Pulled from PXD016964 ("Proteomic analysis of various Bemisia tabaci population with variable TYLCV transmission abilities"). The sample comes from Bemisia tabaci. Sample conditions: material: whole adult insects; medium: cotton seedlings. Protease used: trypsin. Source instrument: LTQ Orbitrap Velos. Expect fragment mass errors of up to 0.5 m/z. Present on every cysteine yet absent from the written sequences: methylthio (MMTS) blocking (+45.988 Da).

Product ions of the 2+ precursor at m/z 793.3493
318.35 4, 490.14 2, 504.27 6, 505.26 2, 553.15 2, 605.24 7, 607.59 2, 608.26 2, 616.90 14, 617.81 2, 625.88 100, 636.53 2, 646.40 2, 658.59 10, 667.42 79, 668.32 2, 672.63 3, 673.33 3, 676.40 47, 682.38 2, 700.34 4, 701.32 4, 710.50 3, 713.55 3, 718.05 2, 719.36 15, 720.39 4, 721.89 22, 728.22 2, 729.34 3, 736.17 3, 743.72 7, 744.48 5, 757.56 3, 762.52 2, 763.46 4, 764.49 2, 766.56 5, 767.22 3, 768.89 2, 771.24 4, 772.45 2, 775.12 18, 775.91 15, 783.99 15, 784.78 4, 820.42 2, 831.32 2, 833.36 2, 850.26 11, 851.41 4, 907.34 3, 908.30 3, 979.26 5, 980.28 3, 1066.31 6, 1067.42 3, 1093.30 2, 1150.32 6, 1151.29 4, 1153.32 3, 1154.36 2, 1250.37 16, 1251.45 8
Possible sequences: {"FSTPSSEMNTNQSR": "99%"}
Mods: none | Molecular formula: C63H100N20O26S | Calculated monoisotopic mass: 1584.6838 Da | Precursor mass error: +0.1 ppm | Cleavages seen: 9 of 13 | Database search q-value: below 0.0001 | From protein: PDZ domain-containing protein (BEMITA_LOCUS6647, A0A9P0A9I9) | Protein positions: 1449-1462 | Precursor neutral mass: 1584.684 Da | Order taken from the database: F1-S2, N11-R14
Marked peaks:
m/z 504.27: y4
m/z 505.26: y4 13C
m/z 605.24: y5
m/z 616.90: y11-H2O++
m/z 625.88: y11++
m/z 667.42: y12-H2O++
m/z 676.40: y12++
m/z 719.36: y6
m/z 720.39: y6 13C
m/z 736.17: b7
m/z 783.99: parent-H2O++
m/z 850.26: y7
m/z 851.41: y7 13C
m/z 979.26: y8
m/z 980.28: y8 13C
m/z 1066.31: y9
m/z 1067.42: y9 13C
m/z 1153.32: y10
m/z 1154.36: y10 13C
m/z 1250.37: y11
m/z 1251.45: y11 13C